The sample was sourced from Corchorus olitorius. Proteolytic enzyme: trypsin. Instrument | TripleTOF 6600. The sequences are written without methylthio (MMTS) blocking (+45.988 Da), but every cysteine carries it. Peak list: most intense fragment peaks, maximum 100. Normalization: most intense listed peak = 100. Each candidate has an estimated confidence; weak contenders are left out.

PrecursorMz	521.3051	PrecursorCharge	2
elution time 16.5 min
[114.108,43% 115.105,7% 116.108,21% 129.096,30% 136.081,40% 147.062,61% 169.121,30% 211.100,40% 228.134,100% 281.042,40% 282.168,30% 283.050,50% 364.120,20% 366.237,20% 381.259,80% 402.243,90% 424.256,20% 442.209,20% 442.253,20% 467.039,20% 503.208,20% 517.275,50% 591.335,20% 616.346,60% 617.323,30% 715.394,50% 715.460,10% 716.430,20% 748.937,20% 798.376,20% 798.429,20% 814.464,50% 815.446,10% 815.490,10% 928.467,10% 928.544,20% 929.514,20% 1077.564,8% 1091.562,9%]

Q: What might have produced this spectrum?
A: {"INVVVDLGGR": "high"}

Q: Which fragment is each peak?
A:
m/z 402.24: y4
m/z 517.28: y5
m/z 616.35: y6
m/z 715.39: y7
m/z 814.46: y8
m/z 928.54: y9
m/z 228.13: b2
m/z 211.10: b2-NH3

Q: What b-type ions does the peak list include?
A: b2.

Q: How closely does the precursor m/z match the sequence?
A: Calculated m/z 521.3062 implies an error of -2.1 ppm.

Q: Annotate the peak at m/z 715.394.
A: The identity of the m/z 715.394 peak is y7: the last 7 residues (VVDLGGR), charge 1+.

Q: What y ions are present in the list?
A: y4, y5, y6, y7, y8 and y9.